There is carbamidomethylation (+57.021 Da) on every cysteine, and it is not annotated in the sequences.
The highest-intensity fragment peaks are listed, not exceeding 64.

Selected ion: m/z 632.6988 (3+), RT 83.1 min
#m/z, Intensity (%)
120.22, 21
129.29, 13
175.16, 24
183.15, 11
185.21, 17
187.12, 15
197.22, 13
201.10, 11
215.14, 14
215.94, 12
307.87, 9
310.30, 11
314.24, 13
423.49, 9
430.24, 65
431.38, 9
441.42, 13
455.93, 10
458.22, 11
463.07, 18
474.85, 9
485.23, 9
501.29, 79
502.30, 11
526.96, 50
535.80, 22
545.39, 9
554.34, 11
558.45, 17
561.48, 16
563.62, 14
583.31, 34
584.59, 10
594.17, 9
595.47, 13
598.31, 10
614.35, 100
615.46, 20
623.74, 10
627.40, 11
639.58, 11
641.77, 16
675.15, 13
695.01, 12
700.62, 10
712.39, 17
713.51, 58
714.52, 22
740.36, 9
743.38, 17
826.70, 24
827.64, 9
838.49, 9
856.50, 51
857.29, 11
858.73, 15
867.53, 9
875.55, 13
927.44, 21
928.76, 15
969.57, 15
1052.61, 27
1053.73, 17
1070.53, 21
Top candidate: KAVDEAEILTIVLAPSAR
Assignment confidence: 99%
PTMs: none
Molecular formula: C84H146N22O27
Precursor mass error: +0.9 ppm
Intensity explained: 55%
Backbone bonds with an ion: 8 of 17
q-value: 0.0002
Neutral mass: 1895.075 Da
Residues whose order the peaks leave open: K1-E7, V12-L13, P15-A17
Ions assigned: y1 (175.16); b2-17 (183.15); b6^2+ or y6^2+ (307.87); y4 (430.24); y4 iso1 (431.38); b9^2+ (485.23); y5 (501.29); y5 iso1 (502.30); b10-18^2+ (526.96); b10^2+ (535.80); b11-18^2+ (583.31); y6 or b6 (614.35); y12^2+ or b12^2+ (641.77); y7 (713.51); y7 iso1 (714.52); b7 (743.38); b8-18 (838.49); b8 (856.50); b9 (969.57); b10-18 (1052.61); b10-18 iso1 (1053.73); b10 (1070.53)

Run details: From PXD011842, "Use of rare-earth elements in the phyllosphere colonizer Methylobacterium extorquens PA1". Species: Methylorubrum extorquens PA1. The sample: strain: PA1; material: bacterial cells. Proteolytic enzyme: trypsin. Fragmentation: HCD; instrument: Orbitrap Fusion. The fragment scans are low resolution (about ±0.5 m/z).